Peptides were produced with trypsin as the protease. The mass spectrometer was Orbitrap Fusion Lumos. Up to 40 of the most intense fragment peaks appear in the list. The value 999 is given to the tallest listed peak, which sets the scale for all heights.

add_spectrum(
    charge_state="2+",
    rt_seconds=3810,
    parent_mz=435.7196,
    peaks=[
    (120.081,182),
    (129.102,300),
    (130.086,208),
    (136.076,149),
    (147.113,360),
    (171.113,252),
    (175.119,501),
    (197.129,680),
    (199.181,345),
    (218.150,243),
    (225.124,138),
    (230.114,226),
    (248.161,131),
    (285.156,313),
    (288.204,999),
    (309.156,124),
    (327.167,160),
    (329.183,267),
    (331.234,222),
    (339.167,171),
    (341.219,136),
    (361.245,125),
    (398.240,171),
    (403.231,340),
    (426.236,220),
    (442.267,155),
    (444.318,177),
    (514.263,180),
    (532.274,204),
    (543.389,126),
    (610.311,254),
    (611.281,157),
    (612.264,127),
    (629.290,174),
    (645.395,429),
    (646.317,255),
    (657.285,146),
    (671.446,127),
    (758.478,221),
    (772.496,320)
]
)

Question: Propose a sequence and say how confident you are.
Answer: [Gln->pyro-Glu]-QLNEDLR
Reliability: firm, 98%
Next best: none

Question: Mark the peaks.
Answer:
175.119 y1
288.204 y2
403.231 y3
532.274 y4
646.317 y5
225.124 b2
339.167 b3
514.263 y4-H2O
629.290 y5-NH3
197.129 a2

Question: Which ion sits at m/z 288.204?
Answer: Ion: y2. m/z: 288.204. Corresponds to the last 2 residues (LR), charge 1+.

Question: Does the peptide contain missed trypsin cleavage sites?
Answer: Zero.